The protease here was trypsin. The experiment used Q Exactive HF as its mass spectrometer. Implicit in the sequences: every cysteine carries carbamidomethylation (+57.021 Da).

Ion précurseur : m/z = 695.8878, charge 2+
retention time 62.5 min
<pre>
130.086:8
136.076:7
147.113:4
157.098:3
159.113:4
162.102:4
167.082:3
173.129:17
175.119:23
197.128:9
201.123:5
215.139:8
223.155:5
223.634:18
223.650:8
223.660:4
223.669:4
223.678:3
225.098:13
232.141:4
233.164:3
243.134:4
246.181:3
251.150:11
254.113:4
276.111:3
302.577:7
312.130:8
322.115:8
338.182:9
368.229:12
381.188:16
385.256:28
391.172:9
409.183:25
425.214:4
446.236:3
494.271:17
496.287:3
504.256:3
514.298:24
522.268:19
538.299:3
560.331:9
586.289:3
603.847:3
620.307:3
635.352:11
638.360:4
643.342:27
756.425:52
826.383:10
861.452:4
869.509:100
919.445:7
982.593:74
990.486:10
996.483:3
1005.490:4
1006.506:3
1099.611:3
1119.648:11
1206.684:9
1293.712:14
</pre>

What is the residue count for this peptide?
The peptide has 12 residues.

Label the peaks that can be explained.
y1 175.12
y3 385.26
y4 514.30
y5 643.34
y6 756.43
y7 869.51
y8 982.59
y9 1119.65
y9++ 560.33
y10 1206.68
y10++ 603.85
y11 1293.71
b4 409.18
b5 522.27
b6 635.35
y3-NH3 368.23
y4-H2O 496.29
y11-H2O++ 638.36
b2-H2O 167.08
b3-H2O 254.11
b4-H2O 391.17
b5-H2O 504.26
a2 157.10
a4 381.19
a5 494.27
int LE-CO 215.14
int HL-CO 223.16
int SH 225.10
int LE 243.13
int HL 251.15
int SSH 312.13
int SHL 338.18
int SSHL 425.21

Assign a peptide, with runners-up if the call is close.
PSSHLLLEEPIR (prob. 0.99)

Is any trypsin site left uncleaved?
No missed sites.